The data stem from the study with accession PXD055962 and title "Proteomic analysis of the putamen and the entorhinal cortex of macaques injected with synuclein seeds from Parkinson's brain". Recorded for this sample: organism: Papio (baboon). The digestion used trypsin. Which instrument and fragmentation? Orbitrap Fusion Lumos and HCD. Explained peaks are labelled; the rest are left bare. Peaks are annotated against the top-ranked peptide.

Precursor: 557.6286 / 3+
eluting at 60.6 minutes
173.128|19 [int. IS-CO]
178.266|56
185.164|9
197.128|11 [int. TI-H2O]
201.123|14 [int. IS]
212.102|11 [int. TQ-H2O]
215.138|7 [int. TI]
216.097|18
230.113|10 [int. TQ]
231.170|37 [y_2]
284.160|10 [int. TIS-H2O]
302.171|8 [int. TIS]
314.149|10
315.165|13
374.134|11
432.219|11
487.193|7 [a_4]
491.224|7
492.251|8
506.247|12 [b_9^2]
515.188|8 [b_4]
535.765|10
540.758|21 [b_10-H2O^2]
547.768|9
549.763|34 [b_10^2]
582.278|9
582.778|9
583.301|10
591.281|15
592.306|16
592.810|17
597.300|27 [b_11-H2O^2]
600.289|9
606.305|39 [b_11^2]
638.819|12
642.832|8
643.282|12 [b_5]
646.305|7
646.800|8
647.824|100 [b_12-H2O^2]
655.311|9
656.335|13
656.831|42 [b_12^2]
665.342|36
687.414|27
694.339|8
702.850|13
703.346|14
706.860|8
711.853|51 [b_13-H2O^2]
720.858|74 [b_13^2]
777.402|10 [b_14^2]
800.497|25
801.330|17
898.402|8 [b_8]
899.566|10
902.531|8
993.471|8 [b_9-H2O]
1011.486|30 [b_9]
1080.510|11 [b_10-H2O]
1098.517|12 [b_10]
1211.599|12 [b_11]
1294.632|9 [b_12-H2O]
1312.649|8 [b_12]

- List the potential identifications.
  FDDHKGPTISLTQIV - 0.99
Looks chimeric with: TNVIQSLLAR (2+), giving 216.097 b_2; 315.165 b_3; 687.414 y_6; 800.497 y_7; 899.566 y_8